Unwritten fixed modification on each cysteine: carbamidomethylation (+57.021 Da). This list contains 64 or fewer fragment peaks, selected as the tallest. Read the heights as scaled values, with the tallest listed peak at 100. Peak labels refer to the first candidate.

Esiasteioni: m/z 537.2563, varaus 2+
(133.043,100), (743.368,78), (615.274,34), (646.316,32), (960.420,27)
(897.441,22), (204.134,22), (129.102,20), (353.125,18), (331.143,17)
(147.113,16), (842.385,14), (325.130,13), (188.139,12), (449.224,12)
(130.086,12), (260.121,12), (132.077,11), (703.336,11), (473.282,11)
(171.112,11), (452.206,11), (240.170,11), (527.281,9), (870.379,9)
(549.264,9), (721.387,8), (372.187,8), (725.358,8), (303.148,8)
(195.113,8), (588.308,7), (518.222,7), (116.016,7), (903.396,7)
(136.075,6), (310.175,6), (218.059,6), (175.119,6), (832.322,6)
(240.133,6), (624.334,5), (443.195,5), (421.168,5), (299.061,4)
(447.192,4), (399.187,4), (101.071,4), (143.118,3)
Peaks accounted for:
m/z 147.11: y(1) +K
m/z 204.13: y(2) +G
m/z 452.21: y(4) +PE[Cation:Na]
m/z 549.26: y(5) +P
m/z 646.32: y(6) +P
m/z 743.37: y(7) +P
m/z 372.19: y(7) 2+
m/z 903.40: y(8) +C
m/z 960.42: y(9) +G
m/z 171.11: b(2) +LG
m/z 331.14: b(3) +C
m/z 870.38: b(8)
m/z 129.10: y(1)-H2O
m/z 130.09: y(1)-NH3
m/z 725.36: y(7)-H2O
m/z 443.20: y(8)-H2O 2+
m/z 143.12: a(2)
m/z 303.15: a(3)
m/z 842.39: a(8)
m/z 195.11: internal PP
m/z 218.06: internal GC
m/z 133.04: Imm-C(cam)
Best hit: LGCPPPPEGK + a sodium ion in place of a proton (+21.982 Da) (site open) [0.90]
Precursor neutral mass: 1072.498 Da

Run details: Species of origin: Mus musculus. Citrated plasma diluted, heparin affinity chromatography, 2 M NaCl eluate adsorbed on StrataClean beads, on-bead trypsin digestion, yeast enolase spike; nanoLC C18 2 h gradient, Q Exactive top10 data-dependent acquisition, Top3 label-free quantification. The proteins had been digested by trypsin. Data were collected on Q Exactive.